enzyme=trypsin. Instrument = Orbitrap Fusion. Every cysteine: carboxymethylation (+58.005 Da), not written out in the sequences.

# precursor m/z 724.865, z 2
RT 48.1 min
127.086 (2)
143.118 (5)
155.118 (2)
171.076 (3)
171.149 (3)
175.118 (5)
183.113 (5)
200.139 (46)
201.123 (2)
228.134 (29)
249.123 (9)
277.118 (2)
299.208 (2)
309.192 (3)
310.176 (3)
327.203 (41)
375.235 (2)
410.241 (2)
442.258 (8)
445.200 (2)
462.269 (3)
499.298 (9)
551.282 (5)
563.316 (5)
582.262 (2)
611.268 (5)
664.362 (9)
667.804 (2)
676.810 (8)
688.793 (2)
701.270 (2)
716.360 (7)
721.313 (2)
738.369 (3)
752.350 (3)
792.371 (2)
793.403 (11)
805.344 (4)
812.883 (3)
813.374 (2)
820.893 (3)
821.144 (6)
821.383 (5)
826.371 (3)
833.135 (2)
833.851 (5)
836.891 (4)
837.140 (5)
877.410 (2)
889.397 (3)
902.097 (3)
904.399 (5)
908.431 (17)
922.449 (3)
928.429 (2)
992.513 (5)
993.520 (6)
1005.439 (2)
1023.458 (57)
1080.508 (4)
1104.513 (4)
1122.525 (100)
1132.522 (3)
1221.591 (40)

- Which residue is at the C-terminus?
  Arginine, symbol R.

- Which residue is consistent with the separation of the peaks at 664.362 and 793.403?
  The peaks are 129.041 apart, matching glutamate (E) with residue mass 129.043.

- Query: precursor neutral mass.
  M = (m/z − 1.00728) × 2 = 1447.715 Da.

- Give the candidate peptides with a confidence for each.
  * NLVVDDETTSSLR (0.99)

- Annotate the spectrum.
  y1: 175.118
y3: 375.235
y4: 462.269
y5: 563.316
y6: 664.362
y7: 793.403
y8: 908.431
y9: 1023.458
y10: 1122.525
y11: 1221.591
b2: 228.134
b3: 327.203
y9-H2O: 1005.439
y10-H2O: 1104.513
b3-H2O: 309.192
b3-NH3: 310.176
a2: 200.139
a3: 299.208
int. SL-H2O: 183.113
int. SL: 201.123

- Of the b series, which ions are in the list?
  b2 and b3.

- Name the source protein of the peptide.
  Collagen alpha-1(XIV) chain (A0A480LFD9), residues 759 to 771; number of other genes with the same peptide: 31.